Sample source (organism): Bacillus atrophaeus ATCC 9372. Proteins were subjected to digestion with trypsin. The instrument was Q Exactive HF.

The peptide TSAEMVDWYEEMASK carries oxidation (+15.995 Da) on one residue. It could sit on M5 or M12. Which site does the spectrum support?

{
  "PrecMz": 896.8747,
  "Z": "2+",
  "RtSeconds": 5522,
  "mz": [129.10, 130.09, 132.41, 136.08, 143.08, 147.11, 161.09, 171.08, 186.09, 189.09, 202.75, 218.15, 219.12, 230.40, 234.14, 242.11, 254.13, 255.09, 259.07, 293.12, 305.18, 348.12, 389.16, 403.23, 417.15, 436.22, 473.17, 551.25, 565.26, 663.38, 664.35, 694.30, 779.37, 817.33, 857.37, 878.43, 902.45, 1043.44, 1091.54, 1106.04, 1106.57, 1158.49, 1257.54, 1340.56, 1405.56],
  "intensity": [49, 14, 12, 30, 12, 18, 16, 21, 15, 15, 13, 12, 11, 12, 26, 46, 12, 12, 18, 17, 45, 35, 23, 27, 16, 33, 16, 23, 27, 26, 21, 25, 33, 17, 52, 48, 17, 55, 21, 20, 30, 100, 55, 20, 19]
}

The site that agrees with y8 at 1043.44, y9 at 1158.49 and y10 at 1257.54 is M5 and not M12. M5 bears the modification, and the peptide is TSAEM[Oxidation]VDWYEEMASK.

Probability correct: 0.99
Peak annotations:
y1-H2O	129.10
y1-NH3	130.09
Y immonium	136.08
y1	147.11
a2	161.09
b2-H2O	171.08
b2	189.09
y2	234.14
b3-H2O	242.11
YE internal	293.12
y3	305.18
AEM[Oxidation] internal	348.12
b4	389.16
y4	436.22
y5	565.26
y6	694.30
y7	857.37
y8	1043.44
y9	1158.49
y10	1257.54